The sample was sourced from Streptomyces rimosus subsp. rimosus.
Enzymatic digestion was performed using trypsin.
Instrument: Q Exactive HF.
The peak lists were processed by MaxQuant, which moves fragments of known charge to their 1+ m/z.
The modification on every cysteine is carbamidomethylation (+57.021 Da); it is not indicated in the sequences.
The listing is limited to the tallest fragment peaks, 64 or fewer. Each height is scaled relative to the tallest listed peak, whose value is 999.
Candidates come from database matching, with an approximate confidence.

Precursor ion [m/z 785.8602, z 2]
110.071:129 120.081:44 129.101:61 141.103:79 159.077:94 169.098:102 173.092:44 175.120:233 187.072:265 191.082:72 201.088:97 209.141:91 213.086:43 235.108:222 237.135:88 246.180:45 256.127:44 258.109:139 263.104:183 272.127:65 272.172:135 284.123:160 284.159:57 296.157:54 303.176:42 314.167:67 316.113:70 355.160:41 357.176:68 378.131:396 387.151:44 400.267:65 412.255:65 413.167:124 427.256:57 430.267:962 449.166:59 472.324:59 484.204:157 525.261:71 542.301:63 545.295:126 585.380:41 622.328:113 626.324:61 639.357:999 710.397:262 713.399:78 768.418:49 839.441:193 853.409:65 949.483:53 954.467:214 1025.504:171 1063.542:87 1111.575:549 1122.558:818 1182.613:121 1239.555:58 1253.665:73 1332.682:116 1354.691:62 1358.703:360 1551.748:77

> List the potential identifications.
DFDAPADEAPPAAQR 99%

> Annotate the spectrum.
120.081,immonium F
141.103,AP-28 internal
159.077,DA-28 internal
169.098,AP internal
173.092,EA-28 internal
175.120,y1
187.072,DA internal
201.088,EA internal
235.108,a2
263.104,b2
284.123,DAP internal
303.176,y2
316.113,ADE internal
355.160,DAPA internal
378.131,b3
387.151,ADEA internal
413.167,PADE internal
449.166,b4
484.204,PADEA internal
542.301,y5
622.328,y6-17
639.357,y6
710.397,y7
839.441,y8
954.467,y9
1025.504,y10
1122.558,y11